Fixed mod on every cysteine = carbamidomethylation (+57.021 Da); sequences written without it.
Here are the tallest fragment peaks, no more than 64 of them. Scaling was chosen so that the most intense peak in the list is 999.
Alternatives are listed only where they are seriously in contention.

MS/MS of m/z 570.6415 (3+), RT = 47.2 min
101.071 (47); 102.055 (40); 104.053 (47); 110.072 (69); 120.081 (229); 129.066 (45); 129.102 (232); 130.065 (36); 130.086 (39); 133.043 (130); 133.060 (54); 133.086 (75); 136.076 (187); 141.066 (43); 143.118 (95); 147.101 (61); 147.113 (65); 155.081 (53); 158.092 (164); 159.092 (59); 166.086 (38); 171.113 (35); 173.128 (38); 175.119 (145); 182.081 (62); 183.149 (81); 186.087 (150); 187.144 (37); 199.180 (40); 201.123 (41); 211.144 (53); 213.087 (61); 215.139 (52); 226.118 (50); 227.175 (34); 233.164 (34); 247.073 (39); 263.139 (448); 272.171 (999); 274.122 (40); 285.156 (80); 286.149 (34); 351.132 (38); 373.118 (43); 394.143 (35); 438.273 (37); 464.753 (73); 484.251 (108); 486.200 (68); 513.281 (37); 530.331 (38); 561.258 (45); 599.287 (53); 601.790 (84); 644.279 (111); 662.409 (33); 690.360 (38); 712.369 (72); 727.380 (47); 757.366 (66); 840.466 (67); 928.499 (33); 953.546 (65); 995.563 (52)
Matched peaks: 175.119 is y1 | 272.171 is y2 | 484.251 is y4 | 644.279 is y5 | 757.366 is y6 | 727.380 is b6 | 840.466 is b7 | 953.546 is b8 | 158.092 is y1-NH3 | 373.118 is internal CPD | 486.200 is internal PLCD | 599.287 is internal PLCDL | 712.369 is internal PLCDLL | 133.043 is imm. C(cam)
Ranking:
1. IKPLCDLLICPDPR (confidence 0.99)
Modified residues: only the fixed ones; Calculated monoisotopic mass: 1708.9004 Da; Precursor mass error: +1.3 ppm; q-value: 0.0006; Cleavage: one end was not made by the enzyme; Order not shown by the fragments: I1-D6, P11-D12

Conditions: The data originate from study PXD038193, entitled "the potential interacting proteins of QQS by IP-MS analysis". Organism: Arabidopsis thaliana. Sample conditions: material: anthers; time: flower stage 12-15; genotype: wild type; extract: anti-FLAG immunoprecipitation. Peptides were produced with trypsin as the protease. Acquired on LTQ with HCD.